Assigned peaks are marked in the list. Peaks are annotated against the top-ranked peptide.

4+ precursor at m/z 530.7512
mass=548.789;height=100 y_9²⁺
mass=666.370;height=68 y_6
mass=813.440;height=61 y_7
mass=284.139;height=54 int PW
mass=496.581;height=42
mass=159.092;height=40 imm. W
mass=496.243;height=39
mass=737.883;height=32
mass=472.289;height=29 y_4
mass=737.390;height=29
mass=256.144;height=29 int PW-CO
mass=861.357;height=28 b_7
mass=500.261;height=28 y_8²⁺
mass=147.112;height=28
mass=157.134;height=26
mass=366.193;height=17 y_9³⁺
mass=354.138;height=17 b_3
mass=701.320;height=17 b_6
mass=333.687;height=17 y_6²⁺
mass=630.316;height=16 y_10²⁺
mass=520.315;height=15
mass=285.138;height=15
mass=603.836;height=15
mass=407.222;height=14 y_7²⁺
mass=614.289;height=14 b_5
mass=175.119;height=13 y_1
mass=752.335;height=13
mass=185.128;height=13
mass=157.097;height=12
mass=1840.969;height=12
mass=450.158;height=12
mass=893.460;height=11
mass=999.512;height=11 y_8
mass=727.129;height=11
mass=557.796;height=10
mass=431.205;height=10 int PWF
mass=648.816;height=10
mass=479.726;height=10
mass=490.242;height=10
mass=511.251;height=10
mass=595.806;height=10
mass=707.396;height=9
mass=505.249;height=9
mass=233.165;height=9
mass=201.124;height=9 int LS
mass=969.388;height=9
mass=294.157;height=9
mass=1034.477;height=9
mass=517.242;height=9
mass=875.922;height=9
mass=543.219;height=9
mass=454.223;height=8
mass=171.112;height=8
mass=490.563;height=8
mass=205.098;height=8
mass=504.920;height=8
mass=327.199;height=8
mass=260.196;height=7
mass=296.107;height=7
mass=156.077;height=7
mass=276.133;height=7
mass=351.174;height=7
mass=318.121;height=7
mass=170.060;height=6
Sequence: TDHFLSC[Carbamidomethyl]YPWFHGPISR
Probability correct: 99%
Modified residues: carbamidomethylation on C7
Monoisotopic mass: 2118.9734 Da
Precursor error: +1.1 ppm
Explained intensity: 51%
Bond coverage: 10 of 16
Protein: SH2B adapter protein 3 (SH2B3, Q9UQQ2)
Species: Homo sapiens
Neutral mass: 2118.976 Da
Order not fixed by the main ion series: T1-H3, F4-L5, H12-G13, P14-S16

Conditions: The sample derives from Homo sapiens. The sample: material: peripheral blood mononuclear cell nuclear extract; treatment: none (nuclear proteome); extract: nuclear extract, FASP digest; method: label-free, SAX fractionation; fraction: SAX pH 5. The protease here was trypsin. The technique used to fragment the peptides was HCD.